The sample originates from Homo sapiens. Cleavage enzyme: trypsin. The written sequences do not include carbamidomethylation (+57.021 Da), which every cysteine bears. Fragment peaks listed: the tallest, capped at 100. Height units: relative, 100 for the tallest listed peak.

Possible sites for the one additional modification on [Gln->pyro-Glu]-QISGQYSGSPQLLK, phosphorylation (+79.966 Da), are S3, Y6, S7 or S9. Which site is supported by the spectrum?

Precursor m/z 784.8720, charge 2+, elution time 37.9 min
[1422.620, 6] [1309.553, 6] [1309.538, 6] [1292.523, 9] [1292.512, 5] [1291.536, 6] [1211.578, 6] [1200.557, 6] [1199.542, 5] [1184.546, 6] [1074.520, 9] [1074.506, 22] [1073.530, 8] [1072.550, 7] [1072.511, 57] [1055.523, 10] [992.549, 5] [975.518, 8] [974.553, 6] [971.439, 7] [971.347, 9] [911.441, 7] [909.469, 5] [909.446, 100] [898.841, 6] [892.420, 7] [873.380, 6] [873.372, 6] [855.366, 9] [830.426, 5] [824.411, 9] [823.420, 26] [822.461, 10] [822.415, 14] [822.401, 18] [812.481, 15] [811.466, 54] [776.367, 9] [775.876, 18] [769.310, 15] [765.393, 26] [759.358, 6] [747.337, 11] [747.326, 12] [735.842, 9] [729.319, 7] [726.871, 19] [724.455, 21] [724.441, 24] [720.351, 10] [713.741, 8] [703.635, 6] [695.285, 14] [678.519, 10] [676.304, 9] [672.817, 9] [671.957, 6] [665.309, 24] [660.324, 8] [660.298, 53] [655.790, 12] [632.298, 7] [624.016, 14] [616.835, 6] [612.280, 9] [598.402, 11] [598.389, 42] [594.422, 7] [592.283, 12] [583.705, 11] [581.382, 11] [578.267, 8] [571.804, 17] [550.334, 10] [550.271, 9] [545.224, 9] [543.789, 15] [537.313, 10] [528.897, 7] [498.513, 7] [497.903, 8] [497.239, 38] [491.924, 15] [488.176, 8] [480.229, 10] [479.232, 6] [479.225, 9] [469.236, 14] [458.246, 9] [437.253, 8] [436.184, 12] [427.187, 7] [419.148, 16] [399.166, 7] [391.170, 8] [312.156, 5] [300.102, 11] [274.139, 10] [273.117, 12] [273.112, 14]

The evidence from b7 at 747.326, y6 at 765.393 and y7 at 822.415 fits S9 and not S7. ion(s): b6 at 660.298, y6 at 765.393 and y8 at 909.446 | fits: S9 | does not fit: Y6. The fragment evidence, b6 at 660.298, y8 at 909.446 and y9 at 1072.511, agrees with S9 but not with S3. The site is S9: [Gln->pyro-Glu]-QISGQYSGS[Phospho]PQLLK.

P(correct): 99%
Fragment assignments:
| m/z | ion |
|---|---|
| 909.446 | y8 |
| 1072.511 | y9 |
| 811.466 | y8-H3PO4 |
| 660.298 | b6 |
| 598.389 | y5 |
| 497.239 | b5 |
| 765.393 | y6 |
| 724.441 | y7-H3PO4 |
| 775.876 | prec-H2O++ |
| 822.415 | y7 |
| 592.283 | y10-NH3++ |
| 436.184 | internal SGQY |
| 747.326 | b7 |
| 720.351 | y13-H2O++ |
| 1292.523 | b12-NH3 |
| 971.347 | b9 |
| 776.367 | prec-NH3++ |
| 672.817 | y12++ |
| 479.225 | b5-H2O |
| 729.319 | b7-H2O |
| 892.420 | y8-NH3 |
| 873.372 | b9-H3PO4 |
| 1291.536 | b12-H2O |
| 1211.578 | b12-H3PO4 |
| 1309.553 | b12 |
| 1200.557 | y10 |
| 1422.620 | b13 |
| 312.156 | b3 |